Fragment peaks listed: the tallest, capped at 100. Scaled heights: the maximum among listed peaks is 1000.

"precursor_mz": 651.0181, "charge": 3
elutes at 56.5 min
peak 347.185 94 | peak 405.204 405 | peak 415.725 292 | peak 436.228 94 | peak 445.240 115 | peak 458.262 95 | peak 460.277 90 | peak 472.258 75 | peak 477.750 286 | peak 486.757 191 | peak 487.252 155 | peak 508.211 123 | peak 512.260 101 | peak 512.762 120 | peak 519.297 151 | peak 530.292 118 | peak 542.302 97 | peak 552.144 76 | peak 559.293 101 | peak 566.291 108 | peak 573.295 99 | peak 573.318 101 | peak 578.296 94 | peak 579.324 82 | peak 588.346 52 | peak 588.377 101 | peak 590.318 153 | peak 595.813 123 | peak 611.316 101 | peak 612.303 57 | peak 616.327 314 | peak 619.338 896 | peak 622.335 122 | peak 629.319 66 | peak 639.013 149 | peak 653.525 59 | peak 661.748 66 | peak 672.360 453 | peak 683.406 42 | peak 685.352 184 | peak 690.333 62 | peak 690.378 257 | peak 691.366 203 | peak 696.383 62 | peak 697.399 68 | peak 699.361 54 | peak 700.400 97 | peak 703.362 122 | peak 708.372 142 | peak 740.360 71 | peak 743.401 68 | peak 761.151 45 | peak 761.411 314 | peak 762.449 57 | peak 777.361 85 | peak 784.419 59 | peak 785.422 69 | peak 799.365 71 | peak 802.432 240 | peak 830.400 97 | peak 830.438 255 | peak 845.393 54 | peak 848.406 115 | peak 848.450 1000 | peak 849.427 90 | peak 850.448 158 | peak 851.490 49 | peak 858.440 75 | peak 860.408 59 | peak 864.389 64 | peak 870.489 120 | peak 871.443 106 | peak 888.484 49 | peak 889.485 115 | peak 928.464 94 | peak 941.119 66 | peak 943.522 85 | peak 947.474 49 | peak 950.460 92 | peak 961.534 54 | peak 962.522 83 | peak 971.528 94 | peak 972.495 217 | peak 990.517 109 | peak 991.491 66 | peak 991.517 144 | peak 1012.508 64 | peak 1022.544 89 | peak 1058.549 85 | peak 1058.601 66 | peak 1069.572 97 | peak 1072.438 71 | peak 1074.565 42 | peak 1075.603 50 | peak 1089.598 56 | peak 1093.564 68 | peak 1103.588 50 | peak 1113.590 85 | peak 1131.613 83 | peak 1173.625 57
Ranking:
* KTDLTGSVSTISAATITER | 0.99
Monoisotopic mass: 1950.0269 Da
Bonds covered: 11 of 18
Order not fixed by the main ion series: K1-L4, T5-G6, T15-I16, T17-R19
Fragment annotation:
* 405.204 = y3
* 415.725 = y8-H2O^2+
* 436.228 = b9-H2O^2+
* 445.240 = b9^2+
* 458.262 = b4
* 472.258 = y9-H2O^2+
* 486.757 = b10-H2O^2+
* 487.252 = b10-NH3^2+
* 595.813 = b12^2+
* 616.327 = b6
* 619.338 = y5
* 622.335 = b13-H2O^2+
* 672.360 = y6-H2O
* 685.352 = b7-H2O
* 690.378 = y6
* 703.362 = b7
* 708.372 = b15-H2O^2+
* 743.401 = y7-H2O
* 761.411 = y7
* 784.419 = b8-H2O
* 802.432 = b8
* 830.438 = y8-H2O
* 848.450 = y8
* 871.443 = b9-H2O
* 943.522 = y9-H2O
* 961.534 = y9
* 962.522 = a10
* 972.495 = b10-H2O
* 990.517 = b10
* 1075.603 = a11
* 1103.588 = b11
* 1131.613 = y11-H2O

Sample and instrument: Taxon: Flavobacterium johnsoniae. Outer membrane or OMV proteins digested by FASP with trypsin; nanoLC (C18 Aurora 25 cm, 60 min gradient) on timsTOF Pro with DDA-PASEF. Recorded for this sample: medium: CYE medium. The protein sample was treated with trypsin for digestion. These spectra were measured on timsTOF Pro.